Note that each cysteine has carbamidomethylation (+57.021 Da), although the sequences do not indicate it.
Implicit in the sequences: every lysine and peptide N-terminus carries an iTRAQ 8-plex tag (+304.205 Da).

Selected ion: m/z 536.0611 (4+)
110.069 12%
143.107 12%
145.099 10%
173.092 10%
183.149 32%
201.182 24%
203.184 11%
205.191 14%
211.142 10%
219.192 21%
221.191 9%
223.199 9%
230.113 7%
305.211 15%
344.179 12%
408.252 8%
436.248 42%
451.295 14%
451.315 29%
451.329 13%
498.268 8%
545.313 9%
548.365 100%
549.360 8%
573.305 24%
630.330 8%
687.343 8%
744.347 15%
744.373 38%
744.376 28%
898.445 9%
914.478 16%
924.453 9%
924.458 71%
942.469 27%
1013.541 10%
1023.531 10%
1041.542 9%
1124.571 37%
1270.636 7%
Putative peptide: MHGGGPTVTAGLPLPK
How sure: 0.99
Runners-up: none
Mods: only the fixed ones
Chemical formula: C82[13C]14H161N25[15N]2O25S
Theoretical neutral mass: 2140.2288 Da
Explained intensity: 71%
Backbone bonds with an ion: 10 of 15
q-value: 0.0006
Species: Felis catus
Order taken from the database: P6-T7, T9-G11, L12-L14
Ions assigned:
- y1, 451.315
- y2, 548.365
- b1, 436.248
- b2, 573.305
- b3, 630.330
- b4, 687.343
- b4^2, 344.179
- b5, 744.376
- b7, 942.469
- b8, 1041.542
- b11, 1270.636
- b7-18, 924.458
- b8-18, 1023.531
- b9-18, 1124.571
- a1, 408.252
- a2, 545.313
- a7, 914.478
- a8, 1013.541
- TA internal, 173.092
- LP-28 internal, 183.149
- LP internal, 211.142
- TAG internal, 230.113
- H immonium, 110.069
- intact tag, 305.211

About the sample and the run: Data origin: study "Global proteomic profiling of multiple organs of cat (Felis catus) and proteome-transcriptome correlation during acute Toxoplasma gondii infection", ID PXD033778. organism=Felis catus. Recorded for this sample: time: 7 days post-infection. Digestion: trypsin. Instrument for these spectra: TripleTOF 5600.